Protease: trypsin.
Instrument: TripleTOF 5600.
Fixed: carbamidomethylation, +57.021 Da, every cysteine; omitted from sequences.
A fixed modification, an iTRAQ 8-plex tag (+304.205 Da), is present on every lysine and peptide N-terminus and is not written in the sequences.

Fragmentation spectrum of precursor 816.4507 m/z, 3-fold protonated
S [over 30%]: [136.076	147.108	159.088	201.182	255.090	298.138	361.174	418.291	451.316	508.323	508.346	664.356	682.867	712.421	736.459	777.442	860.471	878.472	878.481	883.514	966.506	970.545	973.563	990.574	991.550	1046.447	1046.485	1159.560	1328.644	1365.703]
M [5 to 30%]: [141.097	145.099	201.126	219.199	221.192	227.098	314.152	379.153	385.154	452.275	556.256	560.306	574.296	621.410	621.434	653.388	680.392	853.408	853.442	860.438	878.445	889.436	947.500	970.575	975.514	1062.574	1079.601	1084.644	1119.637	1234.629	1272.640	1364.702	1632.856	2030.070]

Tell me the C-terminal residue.
Lysine, written K.

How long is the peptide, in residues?
17 amino acid residues.

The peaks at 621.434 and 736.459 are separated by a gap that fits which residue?
Subtraction gives 115.025, which matches the residue mass of aspartate (D) (115.027).

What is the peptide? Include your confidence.
TEEITLAGNMLSFDIGK
Confidence in the match: firm, 99%

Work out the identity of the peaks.
451.316 is y1 +K | 508.346 is y2 +G | 621.434 is y3 +I | 736.459 is y4 +D | 883.514 is y5 +F | 970.545 is y6 +S | 664.356 is b3 +TEE | 777.442 is b4 +I | 878.481 is b5 +T | 991.550 is b6 +L | 1119.637 is b8 +AG | 1364.702 is b10 +NM | 860.471 is b5-H2O | 973.563 is b6-H2O

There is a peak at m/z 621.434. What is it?
m/z 621.434 is due to y3, that is, the last 3 residues (IGK), charge 1+.

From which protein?
Leucine-rich repeat-containing N-terminal plant-type domain-containing protein (Ahy_A03g010486, A0A445DM99), residues 249 to 265 (not unique: other genes encoding it, 2).

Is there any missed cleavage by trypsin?
No missed sites.